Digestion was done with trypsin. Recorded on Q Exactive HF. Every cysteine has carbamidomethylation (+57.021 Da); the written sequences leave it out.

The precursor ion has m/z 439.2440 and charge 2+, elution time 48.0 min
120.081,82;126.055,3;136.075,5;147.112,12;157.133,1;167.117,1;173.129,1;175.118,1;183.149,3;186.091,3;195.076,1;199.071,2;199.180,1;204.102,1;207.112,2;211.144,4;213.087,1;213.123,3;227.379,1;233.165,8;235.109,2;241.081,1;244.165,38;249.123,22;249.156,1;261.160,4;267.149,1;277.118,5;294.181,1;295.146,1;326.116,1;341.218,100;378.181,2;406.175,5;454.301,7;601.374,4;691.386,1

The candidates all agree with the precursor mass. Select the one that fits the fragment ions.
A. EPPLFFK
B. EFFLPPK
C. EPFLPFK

B

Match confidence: 99%
Fragment assignments:
120.081 imm. F
147.112 y1
183.149 LP-28 internal
211.144 LP internal
233.165 FL-28 internal
244.165 y2
249.123 a2
261.160 FL internal
267.149 FF-28 internal
277.118 b2
295.146 FF internal
341.218 y3
406.175 b3-18
454.301 y4
601.374 y5